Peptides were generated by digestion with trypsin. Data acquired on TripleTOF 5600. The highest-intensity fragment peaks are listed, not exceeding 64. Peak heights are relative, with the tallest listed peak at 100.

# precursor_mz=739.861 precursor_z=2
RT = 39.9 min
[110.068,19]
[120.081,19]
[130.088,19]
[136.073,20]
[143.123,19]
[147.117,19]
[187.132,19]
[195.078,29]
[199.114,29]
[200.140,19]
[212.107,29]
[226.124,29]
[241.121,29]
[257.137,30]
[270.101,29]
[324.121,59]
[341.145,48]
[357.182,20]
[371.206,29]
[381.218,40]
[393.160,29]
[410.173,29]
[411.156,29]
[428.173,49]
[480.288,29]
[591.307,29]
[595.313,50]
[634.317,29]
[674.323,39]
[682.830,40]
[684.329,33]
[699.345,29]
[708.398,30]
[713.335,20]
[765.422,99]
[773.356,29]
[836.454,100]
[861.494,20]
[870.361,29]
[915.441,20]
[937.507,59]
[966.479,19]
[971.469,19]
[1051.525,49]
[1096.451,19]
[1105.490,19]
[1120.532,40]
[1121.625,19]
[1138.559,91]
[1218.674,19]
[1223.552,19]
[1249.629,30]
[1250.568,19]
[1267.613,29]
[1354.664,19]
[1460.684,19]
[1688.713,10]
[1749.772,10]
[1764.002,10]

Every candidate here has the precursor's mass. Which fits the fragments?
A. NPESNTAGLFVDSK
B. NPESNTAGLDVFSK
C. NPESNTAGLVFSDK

NPESNTAGLDVFSK (B).

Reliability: confident, 99%
Peak assignments: 381.22 y3, 480.29 y4, 595.31 y5, 708.40 y6, 765.42 y7, 836.45 y8, 937.51 y9, 1051.53 y10, 1138.56 y11, 1267.61 y12, 634.32 y12^2, 682.83 y13^2, 212.11 b2, 341.15 b3, 428.17 b4, 130.09 y1-NH3, 1249.63 y12-H2O, 1250.57 y12-NH3, 674.32 y13-NH3^2, 195.08 b2-NH3, 324.12 b3-NH3, 410.17 b4-H2O, 411.16 b4-NH3, 357.18 internal-AGLD, 120.08 F immonium